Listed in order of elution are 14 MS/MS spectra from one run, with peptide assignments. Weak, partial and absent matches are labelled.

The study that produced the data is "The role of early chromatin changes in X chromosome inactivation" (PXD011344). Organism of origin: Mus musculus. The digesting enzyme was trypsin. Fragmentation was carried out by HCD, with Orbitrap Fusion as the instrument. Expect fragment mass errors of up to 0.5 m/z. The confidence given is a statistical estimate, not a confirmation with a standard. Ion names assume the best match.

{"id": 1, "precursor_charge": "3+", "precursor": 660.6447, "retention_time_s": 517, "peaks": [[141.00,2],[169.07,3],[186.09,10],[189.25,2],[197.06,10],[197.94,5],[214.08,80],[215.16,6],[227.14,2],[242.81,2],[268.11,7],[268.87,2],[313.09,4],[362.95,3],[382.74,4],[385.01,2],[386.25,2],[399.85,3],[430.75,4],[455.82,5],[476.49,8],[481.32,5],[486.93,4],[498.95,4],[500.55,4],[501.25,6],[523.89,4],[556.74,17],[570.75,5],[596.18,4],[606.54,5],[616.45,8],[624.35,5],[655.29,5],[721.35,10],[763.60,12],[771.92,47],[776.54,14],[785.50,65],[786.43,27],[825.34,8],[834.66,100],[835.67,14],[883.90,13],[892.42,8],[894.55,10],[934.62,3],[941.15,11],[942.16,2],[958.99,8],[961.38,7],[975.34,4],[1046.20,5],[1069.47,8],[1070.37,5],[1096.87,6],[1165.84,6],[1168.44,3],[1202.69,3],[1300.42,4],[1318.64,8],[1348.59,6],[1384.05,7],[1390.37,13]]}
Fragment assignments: [(501.25, "y4"), (1069.47, "y9"), (721.35, "y12 2+ +ESR"), (834.66, "y14 2+ +PE"), (556.74, "y14 3+"), (883.90, "y15 2+ +V"), (941.15, "y16 2+ +N"), (214.08, "b2 +VN"), (313.09, "b3 +V"), (825.34, "y14-H2O 2+"), (892.42, "y16-H3PO4 2+"), (197.06, "b2-NH3"), (186.09, "a2"), (785.50, "y14-H3PO4 2+ or y13 2+"), (1070.37, "y9 isotope")]
Best match: VNVPEESRNGETS(ph)PRTK, high; else VNVPEESRNGETSPRT(ph)K, very low; else VNVPEESRNGET(ph)SPRTK, very low
Too few site-determining ions to place the modification firmly.
Explained intensity: 52%
Protein's organism: Mus musculus

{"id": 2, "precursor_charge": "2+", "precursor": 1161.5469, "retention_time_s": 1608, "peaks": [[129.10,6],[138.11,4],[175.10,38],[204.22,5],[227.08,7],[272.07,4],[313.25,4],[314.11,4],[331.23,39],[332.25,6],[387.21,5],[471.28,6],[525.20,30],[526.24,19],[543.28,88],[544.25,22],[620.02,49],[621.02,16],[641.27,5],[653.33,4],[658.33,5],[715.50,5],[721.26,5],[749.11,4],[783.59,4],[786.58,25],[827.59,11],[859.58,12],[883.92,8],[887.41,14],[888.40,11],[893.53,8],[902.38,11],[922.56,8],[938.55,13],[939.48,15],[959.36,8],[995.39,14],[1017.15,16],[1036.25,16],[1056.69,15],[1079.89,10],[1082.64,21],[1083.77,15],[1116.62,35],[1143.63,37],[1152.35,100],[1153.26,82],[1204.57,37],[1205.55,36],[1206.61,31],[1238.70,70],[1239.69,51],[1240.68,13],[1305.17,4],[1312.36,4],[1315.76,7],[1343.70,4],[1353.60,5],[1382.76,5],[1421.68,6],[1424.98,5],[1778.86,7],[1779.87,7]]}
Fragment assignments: [(175.10, "y1 +R"), (331.23, "y2 +R"), (543.28, "y4 +PD"), (658.33, "y5 +D"), (715.50, "y6 +G"), (939.48, "y8 +HS"), (859.58, "y16 2+"), (1382.76, "b13"), (1778.86, "b17"), (938.55, "b18 2+ +P"), (313.25, "y2-H2O"), (314.11, "y2-NH3"), (525.20, "y4-H2O"), (641.27, "y5-NH3"), (1353.60, "y13-NH3"), (786.58, "a7"), (922.56, "y18-H2O 2+ or y8-NH3"), (1152.35, "p-H2O 2+"), (544.25, "y4 isotope"), (1779.87, "b17 isotope")]
Best match: WSWGSPLHGSSSIHSGDPDRR selected as M+1, high
Explained intensity: 37%
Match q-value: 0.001
Protein's organism: Mus musculus

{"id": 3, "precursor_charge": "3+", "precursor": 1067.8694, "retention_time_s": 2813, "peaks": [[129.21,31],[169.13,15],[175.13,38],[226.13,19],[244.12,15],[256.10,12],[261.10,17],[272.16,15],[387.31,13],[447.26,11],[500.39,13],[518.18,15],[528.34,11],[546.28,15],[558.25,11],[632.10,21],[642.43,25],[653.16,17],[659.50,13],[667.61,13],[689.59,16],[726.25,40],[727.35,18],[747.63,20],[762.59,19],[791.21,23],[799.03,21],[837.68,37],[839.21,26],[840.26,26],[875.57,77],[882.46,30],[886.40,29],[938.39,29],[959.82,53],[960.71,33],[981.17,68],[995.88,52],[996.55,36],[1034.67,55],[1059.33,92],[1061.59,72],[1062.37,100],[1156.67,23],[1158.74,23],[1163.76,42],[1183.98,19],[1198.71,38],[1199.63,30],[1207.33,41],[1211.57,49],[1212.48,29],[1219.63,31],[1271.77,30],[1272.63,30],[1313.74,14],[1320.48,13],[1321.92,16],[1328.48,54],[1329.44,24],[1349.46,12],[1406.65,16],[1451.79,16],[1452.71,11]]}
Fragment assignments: [(175.13, "y1 +R"), (1451.79, "y13"), (839.21, "y15 2+ +PK"), (882.46, "y16 2+ +S"), (995.88, "y18 2+ +PE"), (1059.33, "y19 2+ +K"), (1163.76, "y21 2+ +HA"), (1207.33, "y22 2+ +S"), (1271.77, "y23 2+ +E"), (1328.48, "y24 2+ +L"), (1406.65, "y26 2+ +GV"), (981.17, "y27 3+ +E"), (261.10, "b2 +IF"), (447.26, "b4 +EG"), (546.28, "b5 +V"), (659.50, "b6 +L"), (1211.57, "b11"), (959.82, "b18 2+"), (1158.74, "b21 2+ +PDW"), (528.34, "b5-H2O"), (875.57, "b16 2+ or b8"), (1061.59, "p-H2O 3+"), (1212.48, "b11 isotope"), (1452.71, "y13 isotope")]
Best match: IFEGVLESHAKPESPKPAPDWGSQGPFHR selected as M+1, very high
Explained intensity: 47%
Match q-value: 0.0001
Protein's organism: Mus musculus

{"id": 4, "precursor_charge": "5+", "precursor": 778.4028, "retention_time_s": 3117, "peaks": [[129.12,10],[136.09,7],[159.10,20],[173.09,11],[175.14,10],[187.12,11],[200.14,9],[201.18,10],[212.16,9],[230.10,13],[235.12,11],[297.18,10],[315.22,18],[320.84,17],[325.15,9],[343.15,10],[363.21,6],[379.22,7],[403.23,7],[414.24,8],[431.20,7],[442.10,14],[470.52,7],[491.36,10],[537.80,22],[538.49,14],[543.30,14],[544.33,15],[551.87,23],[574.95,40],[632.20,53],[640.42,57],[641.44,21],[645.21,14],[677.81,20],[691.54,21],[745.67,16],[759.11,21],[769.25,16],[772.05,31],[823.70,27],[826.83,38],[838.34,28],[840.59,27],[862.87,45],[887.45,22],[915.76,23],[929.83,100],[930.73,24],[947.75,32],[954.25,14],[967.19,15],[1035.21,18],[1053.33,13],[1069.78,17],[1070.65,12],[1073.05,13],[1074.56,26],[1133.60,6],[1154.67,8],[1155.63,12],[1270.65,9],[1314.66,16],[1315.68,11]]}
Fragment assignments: [(175.14, "y1 +R"), (543.30, "y5"), (640.42, "y6 +P"), (320.84, "y6 2+"), (840.59, "y8 +SL"), (1074.56, "y10 +PH"), (1270.65, "y12 +PV"), (173.09, "b2 +GD"), (230.10, "b3 +G"), (343.15, "b4 +L"), (442.10, "b5 +V"), (1314.66, "b14"), (823.70, "b17 2+ +PPH"), (929.83, "b19 2+ +VI"), (1035.21, "b21 2+ +PN"), (1155.63, "y11-H2O"), (967.19, "y19-H3PO4 2+"), (212.16, "b3-H2O"), (325.15, "b4-H2O"), (1069.78, "b22-H3PO4 2+"), (315.22, "a4"), (414.24, "a5"), (826.83, "y23 3+ or y16 2+"), (759.11, "p-H3PO4 5+"), (641.44, "y6 isotope"), (1315.68, "b14 isotope")]
Best match: GDGLVAPRPGSVAHPPHVIPNS(ph)PPSTPVPHSLPPSPSR, moderate; else GDGLVAPRPGSVAHPPHVIPNSPPST(ph)PVPHSLPPSPSR, very low
Too few site-determining ions to place the modification firmly.

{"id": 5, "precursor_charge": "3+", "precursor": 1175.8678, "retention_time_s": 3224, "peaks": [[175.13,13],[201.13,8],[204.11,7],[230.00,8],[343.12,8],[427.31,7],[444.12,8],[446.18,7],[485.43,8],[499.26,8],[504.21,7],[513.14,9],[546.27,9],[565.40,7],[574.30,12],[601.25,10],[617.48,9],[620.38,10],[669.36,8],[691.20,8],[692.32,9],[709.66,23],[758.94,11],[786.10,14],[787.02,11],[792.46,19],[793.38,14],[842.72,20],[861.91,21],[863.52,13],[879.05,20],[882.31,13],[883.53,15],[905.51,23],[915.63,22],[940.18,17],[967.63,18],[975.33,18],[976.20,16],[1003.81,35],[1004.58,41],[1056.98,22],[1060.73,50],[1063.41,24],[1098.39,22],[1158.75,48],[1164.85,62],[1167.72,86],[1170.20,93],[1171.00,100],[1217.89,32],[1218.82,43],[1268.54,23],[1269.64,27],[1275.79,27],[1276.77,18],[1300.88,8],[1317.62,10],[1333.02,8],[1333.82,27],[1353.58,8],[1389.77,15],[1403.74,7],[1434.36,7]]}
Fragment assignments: [(175.13, "y1 +R"), (446.18, "y7 2+"), (620.38, "y10 2+ +FNS"), (940.18, "y17 2+"), (975.33, "y18 2+ +A"), (1003.81, "y19 2+ +G"), (1060.73, "y20 2+ +I"), (1275.79, "y23 2+ +DWE"), (1333.02, "y24 2+ +D"), (1389.77, "y25 2+ +L"), (201.13, "b2 +LS"), (444.12, "b4 +EN"), (427.31, "b4-NH3"), (1063.41, "a10"), (1217.89, "b23 2+ or y22 2+"), (1170.20, "p-H2O 3+")]
Best match: LSENNCSLDDWEIGAGHLSSSAFNSEKN(deam)ESKR, low; else LSENNCSLDDWEIGAGHLSSSAFN(deam)SEKNESKR, very low
Too few site-determining ions to place the modification firmly.

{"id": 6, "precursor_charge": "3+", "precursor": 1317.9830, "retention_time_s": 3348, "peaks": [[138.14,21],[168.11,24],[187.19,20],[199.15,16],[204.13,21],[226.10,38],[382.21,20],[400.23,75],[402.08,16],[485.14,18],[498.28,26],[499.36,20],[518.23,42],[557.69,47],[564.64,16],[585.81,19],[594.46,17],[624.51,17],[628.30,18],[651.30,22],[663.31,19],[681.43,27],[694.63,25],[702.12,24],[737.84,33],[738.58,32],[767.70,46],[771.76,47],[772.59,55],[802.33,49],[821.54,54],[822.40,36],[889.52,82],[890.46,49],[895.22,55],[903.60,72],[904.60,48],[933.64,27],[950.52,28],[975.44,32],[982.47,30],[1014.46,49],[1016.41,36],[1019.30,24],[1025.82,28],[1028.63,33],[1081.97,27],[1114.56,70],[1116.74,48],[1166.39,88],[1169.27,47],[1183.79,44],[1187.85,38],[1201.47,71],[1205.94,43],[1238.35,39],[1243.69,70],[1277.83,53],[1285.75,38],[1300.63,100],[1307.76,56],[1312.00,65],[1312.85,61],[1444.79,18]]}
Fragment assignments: [(400.23, "y3 +PRK"), (1300.63, "y12"), (651.30, "y12 2+"), (694.63, "y13 2+ +S"), (1025.82, "y20 2+"), (1166.39, "y23 2+ +PAL"), (702.12, "b11 2+"), (382.21, "y3-H2O"), (199.15, "a2"), (895.22, "b15 2+ or y17 2+"), (1081.97, "y21 2+ or b19 2+"), (1312.00, "p-H2O 3+")]
Best match: LLYEIQNRDEQAFPALSSSSVSQSPSQNSNACVPRK selected as M+1, low; else LLYEIQNRDEQAFPALSSSSVSQSPSQN(deam)SNACVPRK, very low; else LLYEIQNRDEQAFPALSSSSVSQSPSQNSN(deam)ACVPRK, very low; else LLYEIQN(deam)RDEQAFPALSSSSVSQSPSQNSNACVPRK, very low
The extra dalton could be deamidation or an isotope peak.

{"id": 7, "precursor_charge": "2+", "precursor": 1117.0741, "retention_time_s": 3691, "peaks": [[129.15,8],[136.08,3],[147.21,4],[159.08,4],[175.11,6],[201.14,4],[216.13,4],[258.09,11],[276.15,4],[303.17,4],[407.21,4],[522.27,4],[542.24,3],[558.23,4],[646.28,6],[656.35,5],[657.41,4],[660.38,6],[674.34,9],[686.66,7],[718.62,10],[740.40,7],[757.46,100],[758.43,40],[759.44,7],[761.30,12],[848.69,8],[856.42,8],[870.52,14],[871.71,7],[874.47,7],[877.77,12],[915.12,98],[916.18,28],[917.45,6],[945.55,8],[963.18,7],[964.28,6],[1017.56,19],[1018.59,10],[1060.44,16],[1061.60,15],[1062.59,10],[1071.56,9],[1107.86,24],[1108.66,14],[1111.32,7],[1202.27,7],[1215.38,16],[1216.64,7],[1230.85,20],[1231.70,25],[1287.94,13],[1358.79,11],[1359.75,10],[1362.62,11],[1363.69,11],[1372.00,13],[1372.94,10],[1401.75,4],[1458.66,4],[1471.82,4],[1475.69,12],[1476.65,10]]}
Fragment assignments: [(175.11, "y1 +R"), (276.15, "y2 +T"), (660.38, "y6"), (757.46, "y7 +P"), (870.52, "y8 +L"), (1017.56, "y9 +F"), (1230.85, "y11 +NV"), (1358.79, "y12 +Q"), (1471.82, "y13 +I"), (848.69, "y15 2+ +HS"), (216.13, "b2 +SQ"), (303.17, "b3 +S"), (674.34, "b6 +FSH"), (761.30, "b7 +S"), (874.47, "b8 +I"), (1362.62, "b12"), (1475.69, "b13 +L"), (258.09, "y2-H2O"), (740.40, "y7-NH3"), (656.35, "b6-H2O"), (856.42, "b8-H2O"), (1458.66, "b13-NH3"), (646.28, "a6"), (1107.86, "p-H2O 2+"), (758.43, "y7 isotope"), (871.71, "y8 isotope"), (1018.59, "y9 isotope"), (1359.75, "y12 isotope"), (1363.69, "b12 isotope"), (1476.65, "b13 isotope")]
Best match: SQSFSHSIQNVFLPPSSITR selected as M+1, very high
Explained intensity: 50%
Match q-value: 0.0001
Protein's organism: Mus musculus

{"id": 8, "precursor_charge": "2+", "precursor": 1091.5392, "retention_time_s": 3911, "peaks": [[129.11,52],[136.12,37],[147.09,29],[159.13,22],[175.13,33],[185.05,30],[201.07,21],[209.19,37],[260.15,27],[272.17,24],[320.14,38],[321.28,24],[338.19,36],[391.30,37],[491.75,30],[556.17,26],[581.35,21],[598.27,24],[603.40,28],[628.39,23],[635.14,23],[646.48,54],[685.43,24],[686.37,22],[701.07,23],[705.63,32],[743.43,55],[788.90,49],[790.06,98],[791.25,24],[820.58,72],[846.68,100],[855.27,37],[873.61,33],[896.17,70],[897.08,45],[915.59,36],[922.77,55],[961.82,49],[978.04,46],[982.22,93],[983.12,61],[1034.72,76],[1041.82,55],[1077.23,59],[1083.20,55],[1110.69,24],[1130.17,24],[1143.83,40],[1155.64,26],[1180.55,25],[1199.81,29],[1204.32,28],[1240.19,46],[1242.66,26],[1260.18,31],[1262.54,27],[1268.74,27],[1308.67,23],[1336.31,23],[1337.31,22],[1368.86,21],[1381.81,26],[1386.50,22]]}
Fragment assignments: [(147.09, "y1 +K"), (260.15, "y2 +L"), (391.30, "y3 +M"), (603.40, "y5 +LV"), (1034.72, "y9"), (1268.74, "y11 +SF"), (635.14, "y11 2+"), (1381.81, "y12 +L"), (922.77, "y16 2+"), (209.19, "b2 +HA"), (338.19, "b3 +E"), (685.43, "b6 +PLH"), (1262.54, "b11"), (790.06, "b14 2+ +NSD"), (846.68, "b15 2+ +L"), (896.17, "b16 2+ +V"), (129.11, "y1-H2O"), (320.14, "b3-H2O")]
Best match: HAEPLHDLSFDNSDLVMLK selected as M+1, very high
Explained intensity: 33%
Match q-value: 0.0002
Protein's organism: Mus musculus

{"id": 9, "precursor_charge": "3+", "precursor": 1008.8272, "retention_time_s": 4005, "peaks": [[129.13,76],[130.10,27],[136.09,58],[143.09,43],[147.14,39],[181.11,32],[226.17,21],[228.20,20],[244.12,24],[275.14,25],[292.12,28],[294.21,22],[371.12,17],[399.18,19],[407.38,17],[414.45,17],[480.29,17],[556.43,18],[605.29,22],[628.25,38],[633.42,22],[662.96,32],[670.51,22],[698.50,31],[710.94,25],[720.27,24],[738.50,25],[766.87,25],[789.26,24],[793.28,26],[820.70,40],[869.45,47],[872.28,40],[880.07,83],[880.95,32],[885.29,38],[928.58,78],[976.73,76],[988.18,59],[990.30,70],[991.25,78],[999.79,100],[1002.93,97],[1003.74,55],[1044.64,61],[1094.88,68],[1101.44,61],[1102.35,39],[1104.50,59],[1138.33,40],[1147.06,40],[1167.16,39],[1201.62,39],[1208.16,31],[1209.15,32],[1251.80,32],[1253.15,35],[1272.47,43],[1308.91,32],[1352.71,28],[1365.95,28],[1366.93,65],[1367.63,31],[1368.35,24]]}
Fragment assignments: [(147.14, "y1 +K"), (294.21, "y2 +F"), (480.29, "y3 +W"), (633.42, "y10 2+"), (990.30, "y16 2+"), (1308.91, "y22 2+"), (1365.95, "y23 2+ +D"), (292.12, "b2 +YQ"), (407.38, "b3 +D"), (1208.16, "b21 2+"), (1272.47, "b22 2+ +K"), (129.13, "y1-H2O"), (275.14, "b2-NH3"), (628.25, "y15 3+ or b11 2+"), (136.09, "immonium Y")]
Best match: YQDDNSLAHPNLFIEKAEAEEKWFK selected as M+2, high
Explained intensity: 21%
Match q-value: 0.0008
Protein's organism: Mus musculus

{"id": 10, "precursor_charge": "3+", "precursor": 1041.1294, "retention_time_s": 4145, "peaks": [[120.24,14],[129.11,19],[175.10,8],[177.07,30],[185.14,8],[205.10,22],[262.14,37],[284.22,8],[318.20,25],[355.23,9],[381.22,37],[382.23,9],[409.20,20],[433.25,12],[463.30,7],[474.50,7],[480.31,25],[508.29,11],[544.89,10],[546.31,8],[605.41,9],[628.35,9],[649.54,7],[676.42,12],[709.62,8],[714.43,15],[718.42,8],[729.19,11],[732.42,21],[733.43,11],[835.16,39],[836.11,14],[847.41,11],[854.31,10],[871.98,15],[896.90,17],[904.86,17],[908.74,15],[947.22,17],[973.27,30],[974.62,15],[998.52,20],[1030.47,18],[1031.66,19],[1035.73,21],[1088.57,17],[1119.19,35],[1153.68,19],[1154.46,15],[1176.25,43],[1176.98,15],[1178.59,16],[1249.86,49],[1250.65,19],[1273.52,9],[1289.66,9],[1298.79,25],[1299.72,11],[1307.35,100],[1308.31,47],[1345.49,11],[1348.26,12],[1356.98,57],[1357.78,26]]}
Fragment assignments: [(318.20, "y3 +GNK"), (433.25, "y4 +D"), (546.31, "y5 +I"), (732.42, "y7 +GE"), (847.41, "y8 +D"), (1178.59, "y11 +AME"), (718.42, "y13 2+ +KE"), (1119.19, "y21 2+"), (1176.25, "y22 2+ +N"), (1249.86, "y23 2+ +F"), (1307.35, "y24 2+ +D"), (871.98, "y24 3+"), (1356.98, "y25 2+ +V"), (904.86, "y25 3+"), (205.10, "b2 +GF"), (262.14, "b3 +G"), (409.20, "b4 +F"), (508.29, "b5 +V"), (896.90, "b25 3+"), (129.11, "y1-H2O"), (714.43, "y7-H2O"), (998.52, "b19-H2O 2+"), (177.07, "a2"), (381.22, "a4"), (480.31, "a5"), (605.41, "b17 3+ or b6-H2O"), (120.24, "immonium F"), (733.43, "y7 isotope")]
Best match: GFGFVDFNSEEDAKAAKEAMEDGEIDGNK selected as M+1, low; else GFGFVDFN(deam)SEEDAKAAKEAMEDGEIDGNK, very low
The extra dalton could be deamidation or an isotope peak.
Protein's organism: Mus musculus

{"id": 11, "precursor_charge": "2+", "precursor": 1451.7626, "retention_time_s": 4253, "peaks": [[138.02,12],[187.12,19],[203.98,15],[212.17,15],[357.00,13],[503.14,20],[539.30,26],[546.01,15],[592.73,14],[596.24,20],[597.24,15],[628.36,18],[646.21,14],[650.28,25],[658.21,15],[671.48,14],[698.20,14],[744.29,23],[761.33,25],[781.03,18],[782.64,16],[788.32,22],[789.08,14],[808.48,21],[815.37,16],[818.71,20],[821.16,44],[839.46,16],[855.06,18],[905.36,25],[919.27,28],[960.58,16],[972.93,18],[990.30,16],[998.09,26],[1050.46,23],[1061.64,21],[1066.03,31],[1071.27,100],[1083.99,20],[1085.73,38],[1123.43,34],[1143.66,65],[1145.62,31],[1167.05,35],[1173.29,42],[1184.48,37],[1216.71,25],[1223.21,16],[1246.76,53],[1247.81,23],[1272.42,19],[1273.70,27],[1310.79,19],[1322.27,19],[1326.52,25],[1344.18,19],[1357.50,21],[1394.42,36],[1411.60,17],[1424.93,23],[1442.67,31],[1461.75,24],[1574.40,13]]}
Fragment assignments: [(650.28, "y6"), (808.48, "y8 +GT"), (1050.46, "y10 +KN"), (1246.76, "y12 +PV"), (1461.75, "y14 +SQ"), (972.93, "y19 2+"), (1071.27, "y21 2+ +PV"), (1173.29, "y23 2+ +GF"), (1216.71, "y24 2+ +S"), (357.00, "b3 +DLQ"), (761.33, "b7"), (1085.73, "b11"), (905.36, "y9-NH3"), (539.30, "b5-H2O"), (596.24, "b6-H2O"), (744.29, "b7-NH3"), (1247.81, "y12 isotope")]
Best match: DLQLSGFPVAGNLQSQPVKNGTGPSVYK selected as M+1, high
Explained intensity: 34%
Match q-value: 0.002

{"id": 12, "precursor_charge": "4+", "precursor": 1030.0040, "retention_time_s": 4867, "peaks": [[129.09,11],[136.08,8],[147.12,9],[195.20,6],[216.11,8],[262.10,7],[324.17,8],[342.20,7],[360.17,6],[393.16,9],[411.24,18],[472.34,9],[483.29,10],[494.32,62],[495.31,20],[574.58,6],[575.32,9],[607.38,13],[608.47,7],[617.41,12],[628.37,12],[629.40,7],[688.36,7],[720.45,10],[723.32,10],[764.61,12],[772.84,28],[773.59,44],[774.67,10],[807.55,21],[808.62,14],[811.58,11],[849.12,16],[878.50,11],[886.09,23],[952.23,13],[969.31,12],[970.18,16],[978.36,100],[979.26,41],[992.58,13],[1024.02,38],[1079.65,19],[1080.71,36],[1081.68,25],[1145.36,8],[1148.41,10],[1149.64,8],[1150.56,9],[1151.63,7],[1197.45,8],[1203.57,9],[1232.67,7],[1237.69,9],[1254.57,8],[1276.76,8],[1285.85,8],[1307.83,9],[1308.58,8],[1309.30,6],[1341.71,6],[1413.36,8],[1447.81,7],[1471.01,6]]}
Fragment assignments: [(147.12, "y1 +K"), (494.32, "y4 +PSY"), (607.38, "y5 +L"), (720.45, "y6 +L"), (807.55, "y7 +S"), (878.50, "y8 +A"), (992.58, "y9 +N"), (1079.65, "y10 +S"), (1150.56, "y11 +A"), (1237.69, "y12 +S"), (1447.81, "y14 +PL"), (978.36, "y19 2+"), (216.11, "b2 +SK"), (483.29, "b5 +GPL"), (811.58, "b8 +SQL"), (952.23, "b18 2+"), (1080.71, "b20 2+ +QE"), (1285.85, "b24 2+"), (129.09, "y1-H2O"), (1276.76, "b24-H2O 2+"), (342.20, "a4"), (772.84, "b15 2+ or y15 2+"), (136.08, "immonium Y"), (495.31, "y4 isotope"), (1151.63, "y11 isotope")]
Best match: SKGPLSQLCDTNEAVEETQEPPESPPLSASNASLLPSYK selected as M+3, high
Explained intensity: 49%
Protein's organism: Mus musculus

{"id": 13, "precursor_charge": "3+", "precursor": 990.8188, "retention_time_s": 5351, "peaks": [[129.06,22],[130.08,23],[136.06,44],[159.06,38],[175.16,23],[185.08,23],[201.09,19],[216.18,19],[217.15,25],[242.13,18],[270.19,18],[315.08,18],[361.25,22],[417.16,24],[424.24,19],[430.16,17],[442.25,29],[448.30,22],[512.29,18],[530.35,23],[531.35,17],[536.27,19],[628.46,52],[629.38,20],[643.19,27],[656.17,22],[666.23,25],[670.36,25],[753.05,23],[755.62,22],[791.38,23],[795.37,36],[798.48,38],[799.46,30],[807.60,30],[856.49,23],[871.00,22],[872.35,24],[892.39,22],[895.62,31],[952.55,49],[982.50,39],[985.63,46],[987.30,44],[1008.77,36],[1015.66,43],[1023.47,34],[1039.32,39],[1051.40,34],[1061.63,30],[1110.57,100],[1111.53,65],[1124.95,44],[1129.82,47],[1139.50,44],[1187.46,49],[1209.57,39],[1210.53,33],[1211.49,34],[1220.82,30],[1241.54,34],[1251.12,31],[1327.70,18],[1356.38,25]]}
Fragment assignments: [(175.16, "y1 +R"), (361.25, "y3 +GE"), (448.30, "y4 +S"), (666.23, "y6 +MS"), (795.37, "y7 +E"), (1023.47, "y9 +DI"), (1110.57, "y10 +S"), (1209.57, "y11 +V"), (1220.82, "y22 2+"), (217.15, "b2 +SE"), (417.16, "b4 +EA"), (530.35, "b5 +L"), (643.19, "b6 +I"), (856.49, "b8 +GR"), (807.60, "b15 2+"), (430.16, "y4-H2O"), (512.29, "b5-H2O or y9 2+"), (1111.53, "y10 isotope"), (1210.53, "y11 isotope")]
Best match: SEEALIGRLDVNTQSFVSDIEMSSGER selected as M+1, high
Explained intensity: 31%
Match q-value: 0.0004
Protein's organism: Mus musculus

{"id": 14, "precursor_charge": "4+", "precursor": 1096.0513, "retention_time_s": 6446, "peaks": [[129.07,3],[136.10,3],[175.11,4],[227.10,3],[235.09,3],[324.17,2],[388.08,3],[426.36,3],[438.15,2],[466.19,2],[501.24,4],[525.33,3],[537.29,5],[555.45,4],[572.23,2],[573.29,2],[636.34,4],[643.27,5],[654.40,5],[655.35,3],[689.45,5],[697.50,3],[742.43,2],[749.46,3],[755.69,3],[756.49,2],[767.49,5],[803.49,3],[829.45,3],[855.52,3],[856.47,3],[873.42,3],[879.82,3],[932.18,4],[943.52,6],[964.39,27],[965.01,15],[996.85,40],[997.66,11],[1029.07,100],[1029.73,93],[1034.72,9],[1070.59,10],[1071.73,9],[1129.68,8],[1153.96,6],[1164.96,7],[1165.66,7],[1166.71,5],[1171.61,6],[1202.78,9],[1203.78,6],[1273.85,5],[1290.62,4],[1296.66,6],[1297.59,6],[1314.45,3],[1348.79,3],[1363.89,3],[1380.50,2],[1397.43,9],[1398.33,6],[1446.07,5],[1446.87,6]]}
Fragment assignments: [(175.11, "y1 +R"), (1202.78, "y21 2+"), (1348.79, "y23 2+ +YE"), (1397.43, "y24 2+ +P"), (964.39, "y25 3+ +P"), (996.85, "y26 3+ +P"), (1029.07, "y27 3+ +P"), (555.45, "b6"), (654.40, "b7 +V"), (767.49, "b8 +L"), (1070.59, "b11 +SCL"), (1296.66, "b13 +PE"), (466.19, "b5-H2O"), (537.29, "b6-H2O"), (636.34, "b7-H2O"), (749.46, "b8-H2O"), (136.10, "immonium Y"), (1297.59, "b13 isotope")]
Best match: ESGPLAVLSCLPEPPPPYEFSCPTTEEVAVLPEAREELKR selected as M+1, high
Explained intensity: 45%
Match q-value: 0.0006
Protein's organism: Mus musculus